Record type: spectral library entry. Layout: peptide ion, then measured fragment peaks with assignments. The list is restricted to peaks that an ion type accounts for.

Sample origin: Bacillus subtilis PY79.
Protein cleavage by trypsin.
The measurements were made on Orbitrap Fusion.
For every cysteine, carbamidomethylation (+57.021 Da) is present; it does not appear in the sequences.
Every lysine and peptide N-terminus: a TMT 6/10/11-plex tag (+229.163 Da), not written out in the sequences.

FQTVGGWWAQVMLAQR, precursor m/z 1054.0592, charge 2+
101.071 / 3 [immonium Q];
120.081 / 5 [immonium F];
158.092 / 5 [y1-NH3];
175.119 / 20 [y1];
230.171 / 100 [tag ion];
286.152 / 7 [y2-NH3];
349.244 / 23 [a1];
374.216 / 7 [y3];
377.240 / 40 [b1];
386.182 / 6 [int(WAQ)];
477.303 / 18 [a2];
487.299 / 9 [y4];
505.299 / 38 [b2];
606.348 / 29 [b3];
705.415 / 13 [b4];
762.441 / 12 [b5];
819.459 / 25 [b6];
845.472 / 11 [y7];
916.510 / 10 [y8];
977.541 / 21 [a7];
1005.540 / 44 [b7];
1102.586 / 13 [y9];
1402.711 / 39 [y12]
Posterior probability: 0.99

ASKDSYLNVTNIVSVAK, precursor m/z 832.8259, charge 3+
136.076 / 2 [immonium Y];
200.139 / 2 [int(LN-CO)];
216.098 / 3 [int(TN)];
228.135 / 3 [int(LN)];
230.170 / 16 [tag ion];
301.209 / 2 [b1];
376.277 / 14 [y1];
447.314 / 20 [y2];
474.282 / 5 [b5²⁺];
546.383 / 10 [y3];
633.415 / 32 [y4];
732.484 / 22 [y5];
769.438 / 10 [b10²⁺];
845.569 / 5 [y6];
860.528 / 28 [b4];
947.555 / 2 [b5];
959.612 / 5 [y7];
1060.658 / 7 [y8];
1082.630 / 19 [a6];
1110.622 / 27 [b6];
1195.711 / 11 [a7];
1223.708 / 29 [b7];
1273.781 / 2 [y10];
1309.755 / 11 [a8];
1319.738 / 4 [b8-H2O];
1337.749 / 100 [b8];
1408.822 / 11 [a9];
1436.819 / 22 [b9];
1519.857 / 21 [b10-H2O];
1633.890 / 10 [b11-H2O];
1651.909 / 30 [b11];
1764.988 / 6 [b12]
Posterior probability: 0.99

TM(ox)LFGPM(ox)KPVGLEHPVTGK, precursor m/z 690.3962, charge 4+
110.071 / 47 [immonium H];
120.081 / 6 [immonium F];
230.171 / 38 [tag ion];
303.224 / 3 [a1];
331.219 / 6 [b1];
376.277 / 15 [y1];
414.257 / 4 [b2-CH4SO];
433.298 / 26 [y2];
478.256 / 5 [b2];
527.341 / 5 [b3-CH4SO];
534.347 / 100 [y3];
591.339 / 6 [b3];
633.415 / 24 [y4];
674.408 / 9 [b4-CH4SO];
710.412 / 4 [a4];
712.457 / 6 [y5-H2O];
730.469 / 77 [y5];
738.409 / 4 [b4];
795.432 / 5 [b5];
849.516 / 10 [y6-H2O];
867.533 / 7 [y6];
1332.780 / 20 [b8-CH4SO];
1396.774 / 5 [b8];
1528.900 / 7 [b10-CH4SO];
1585.922 / 9 [b11-CH4SO];
1699.008 / 13 [b12-CH4SO];
1828.050 / 27 [b13-CH4SO];
1965.103 / 22 [b14-CH4SO]
Posterior probability: 0.99